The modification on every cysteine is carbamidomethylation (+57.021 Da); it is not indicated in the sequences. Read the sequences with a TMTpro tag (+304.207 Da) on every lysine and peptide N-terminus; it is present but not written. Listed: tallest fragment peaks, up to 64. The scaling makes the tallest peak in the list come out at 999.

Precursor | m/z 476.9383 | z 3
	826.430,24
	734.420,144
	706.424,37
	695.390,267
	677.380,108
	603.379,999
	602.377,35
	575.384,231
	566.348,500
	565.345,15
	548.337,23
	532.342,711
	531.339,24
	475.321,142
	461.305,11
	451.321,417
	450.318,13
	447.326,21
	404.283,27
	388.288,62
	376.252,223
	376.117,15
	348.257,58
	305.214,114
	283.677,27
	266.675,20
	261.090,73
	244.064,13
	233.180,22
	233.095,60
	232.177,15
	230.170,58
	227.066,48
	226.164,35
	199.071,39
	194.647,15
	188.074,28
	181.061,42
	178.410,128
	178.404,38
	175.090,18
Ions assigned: 226.164 -> y1++, 233.095 -> int. ME-CO, 261.090 -> int. ME, 283.677 -> y2++, 305.214 -> whole tag, 348.257 -> a1, 376.117 -> int. MED, 376.252 -> b1, 447.326 -> a2, 451.321 -> y1, 475.321 -> b2, 532.342 -> b3, 548.337 -> y2-H2O, 566.348 -> y2, 575.384 -> a4, 603.379 -> b4, 677.380 -> y3-H2O, 695.390 -> y3, 706.424 -> a5, 734.420 -> b5, 826.430 -> y4
Proposed sequence: AVGAMEDK
Probability correct: 99%
Alternative assignments: n/a
Modifications: only the fixed ones; Elemental formula: C49[13C]14H107N11[15N]4O19S; Error: -0.6 ppm; Bonds covered: 7 of 7; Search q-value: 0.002; Taxon: Homo sapiens; Precursor neutral mass: 1427.793 Da

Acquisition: Sample source (organism): Homo sapiens. Conditions of this sample: strain: HCT116; material: cell lysate; extract: soluble fraction after 48-58 °C heat gradient; multiplexed treatments: water control, O-acetyl-ADP-ribose, ADP-ribose, nicotinamide, NAD, AMP (1 mM each). Cleavage enzyme: trypsin. Instrument: Orbitrap Fusion Lumos (fragmentation by HCD).